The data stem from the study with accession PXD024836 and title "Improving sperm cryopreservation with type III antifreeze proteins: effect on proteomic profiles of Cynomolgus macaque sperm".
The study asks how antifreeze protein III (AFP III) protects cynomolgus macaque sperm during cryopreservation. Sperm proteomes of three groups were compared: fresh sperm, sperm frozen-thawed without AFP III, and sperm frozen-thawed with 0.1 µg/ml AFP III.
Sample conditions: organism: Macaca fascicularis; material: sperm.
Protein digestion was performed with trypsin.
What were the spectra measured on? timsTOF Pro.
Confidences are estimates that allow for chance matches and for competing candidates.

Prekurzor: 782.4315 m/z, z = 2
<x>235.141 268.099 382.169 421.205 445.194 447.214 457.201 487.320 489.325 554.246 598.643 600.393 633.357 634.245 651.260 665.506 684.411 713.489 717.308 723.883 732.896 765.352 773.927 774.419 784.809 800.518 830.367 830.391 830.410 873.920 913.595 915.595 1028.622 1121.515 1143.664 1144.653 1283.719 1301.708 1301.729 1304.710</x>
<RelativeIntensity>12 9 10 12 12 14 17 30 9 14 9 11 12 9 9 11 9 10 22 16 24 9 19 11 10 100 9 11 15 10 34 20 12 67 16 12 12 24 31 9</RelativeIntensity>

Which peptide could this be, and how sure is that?
VYGTDDISLLNLLK
Probability correct: 0.99

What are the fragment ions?
y7: 800.52
y8: 913.60
y12: 1301.73
y4: 487.32
y13++: 732.90
prec-NH3++: 773.93
y10: 1143.66
y13-H2O++: 723.88
y9: 1028.62
b4: 421.21
a2: 235.14
y12-H2O: 1283.72
y6: 713.49
b6: 651.26

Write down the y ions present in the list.
y4, y6, y7, y8, y9, y10, y12 and y13.

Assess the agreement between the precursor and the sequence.
The mass error is -4.6 ppm, as the calculated m/z is 782.4351.

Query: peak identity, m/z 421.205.
Peak at m/z 421.205, assigned b4: the first 4 residues (VYGT), charge 1+.